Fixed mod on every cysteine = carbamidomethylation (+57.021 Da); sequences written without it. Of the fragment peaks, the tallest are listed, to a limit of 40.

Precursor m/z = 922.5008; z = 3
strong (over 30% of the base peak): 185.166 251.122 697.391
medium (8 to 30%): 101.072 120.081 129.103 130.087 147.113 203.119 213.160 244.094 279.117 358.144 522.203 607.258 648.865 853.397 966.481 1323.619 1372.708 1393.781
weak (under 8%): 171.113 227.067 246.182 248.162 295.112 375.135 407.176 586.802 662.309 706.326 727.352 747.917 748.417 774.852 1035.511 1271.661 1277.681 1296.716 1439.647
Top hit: VISTTDAERQAVTPPGLQEAINDLVK - 0.90
Monoisotopic mass: 2764.4607 Da; Precursor mass error: +7.2 ppm; Share of listed intensity explained: 53%; Bond coverage: 7 of 25; Organism: Homo sapiens; Residues whose order the peaks leave open: V1-I2, S3-A11, P15-L24
Annotation: {"imm(Q)": 101.072, "y1-H2O+": 129.103, "y1-NH3+": 130.087, "y1+": 147.113, "int(AV)": 171.113, "a2+": 185.166, "b2+": 213.160, "y2+": 246.182, "b11++": 586.802, "y12++": 648.865, "y13++": 697.391, "y14++": 747.917, "y14++ isotope": 748.417, "b12+": 1271.661, "y12+": 1296.716, "b13+": 1372.708, "y13+": 1393.781}

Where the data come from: The sample under study is from Homo sapiens. Peptides were produced with trypsin as the protease. Fragmentation: HCD.